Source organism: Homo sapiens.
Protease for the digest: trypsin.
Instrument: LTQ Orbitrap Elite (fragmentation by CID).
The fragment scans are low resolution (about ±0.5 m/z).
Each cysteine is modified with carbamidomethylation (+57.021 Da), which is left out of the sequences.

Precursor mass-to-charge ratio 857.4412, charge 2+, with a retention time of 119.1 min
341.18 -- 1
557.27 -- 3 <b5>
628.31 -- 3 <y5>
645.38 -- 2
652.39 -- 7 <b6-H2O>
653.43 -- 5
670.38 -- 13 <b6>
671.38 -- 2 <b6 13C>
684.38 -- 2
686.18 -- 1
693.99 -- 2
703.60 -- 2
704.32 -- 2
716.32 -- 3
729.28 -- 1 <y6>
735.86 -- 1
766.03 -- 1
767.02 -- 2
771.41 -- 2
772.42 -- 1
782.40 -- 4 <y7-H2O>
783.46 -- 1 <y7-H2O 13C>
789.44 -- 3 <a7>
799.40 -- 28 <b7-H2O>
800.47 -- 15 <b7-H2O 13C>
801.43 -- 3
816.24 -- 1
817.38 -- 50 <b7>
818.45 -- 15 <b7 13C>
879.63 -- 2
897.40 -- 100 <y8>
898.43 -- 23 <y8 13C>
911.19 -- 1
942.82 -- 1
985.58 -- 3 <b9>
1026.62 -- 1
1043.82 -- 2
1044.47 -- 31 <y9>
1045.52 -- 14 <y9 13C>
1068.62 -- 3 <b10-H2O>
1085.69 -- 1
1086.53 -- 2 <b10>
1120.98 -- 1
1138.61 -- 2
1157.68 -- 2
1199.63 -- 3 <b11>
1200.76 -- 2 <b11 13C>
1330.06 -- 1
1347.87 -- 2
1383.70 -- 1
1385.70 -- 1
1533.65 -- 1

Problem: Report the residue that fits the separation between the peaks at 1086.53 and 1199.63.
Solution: Peak-to-peak difference 113.10; matches leucine or isoleucine (L/I), residue mass 113.08.

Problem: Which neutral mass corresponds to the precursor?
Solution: Computed: 1712.868 Da. Method: (m/z − 1.00728) × 2.

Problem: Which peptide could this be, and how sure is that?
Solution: IDTINLFPATLFDAY (0.99)

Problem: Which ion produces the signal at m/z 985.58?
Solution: Assignment for m/z 985.58: b9, i.e. the first 9 residues (IDTINLFPA), charge 1+.

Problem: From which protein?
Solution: Ceruloplasmin (CP, P00450), residues 311 to 325.

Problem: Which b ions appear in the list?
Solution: b5, b6, b7, b9, b10 and b11.

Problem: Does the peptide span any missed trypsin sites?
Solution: Count: 0.